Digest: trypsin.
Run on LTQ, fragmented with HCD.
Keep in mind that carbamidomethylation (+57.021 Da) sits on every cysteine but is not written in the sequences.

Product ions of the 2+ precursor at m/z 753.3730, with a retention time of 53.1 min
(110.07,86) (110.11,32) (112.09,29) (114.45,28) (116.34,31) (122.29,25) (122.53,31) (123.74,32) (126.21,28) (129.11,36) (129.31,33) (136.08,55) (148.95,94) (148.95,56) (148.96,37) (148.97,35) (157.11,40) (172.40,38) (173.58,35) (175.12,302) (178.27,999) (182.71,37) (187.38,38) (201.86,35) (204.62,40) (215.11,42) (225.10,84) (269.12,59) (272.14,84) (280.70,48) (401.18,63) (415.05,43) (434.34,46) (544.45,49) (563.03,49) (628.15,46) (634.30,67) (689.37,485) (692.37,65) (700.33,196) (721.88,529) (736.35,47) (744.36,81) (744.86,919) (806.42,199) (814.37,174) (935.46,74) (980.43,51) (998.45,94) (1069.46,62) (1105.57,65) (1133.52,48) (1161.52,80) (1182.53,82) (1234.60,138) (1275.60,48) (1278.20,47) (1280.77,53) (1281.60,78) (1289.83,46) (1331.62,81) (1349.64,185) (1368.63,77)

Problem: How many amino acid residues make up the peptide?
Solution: A total of 13 residues.

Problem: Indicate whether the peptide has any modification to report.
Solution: Negative.

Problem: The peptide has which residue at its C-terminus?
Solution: The residue is arginine (R).

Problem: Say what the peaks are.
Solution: y1 = 175.12, y6 = 692.37, y7 = 806.42, y8 = 935.46, y10 = 1105.57, y11 = 1234.60, y12 = 1349.64, b2 = 272.14, b3 = 401.18, b6 = 700.33, b7 = 814.37, b9 = 998.45, b10 = 1161.52, b12 = 1331.62, y1-H2O = 157.11, y2-NH3 = 215.11, a10 = 1133.52, parent-NH3^2+ = 744.86, imm(R-NH3) = 112.09, imm(Y) = 136.08

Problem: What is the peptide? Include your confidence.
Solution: RDEAVENPSYIGR (99%)

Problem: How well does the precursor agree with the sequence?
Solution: The computed m/z is 753.3708; the error is therefore +2.9 ppm.

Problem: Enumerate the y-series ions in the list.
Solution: y1, y6, y7, y8, y10, y11 and y12.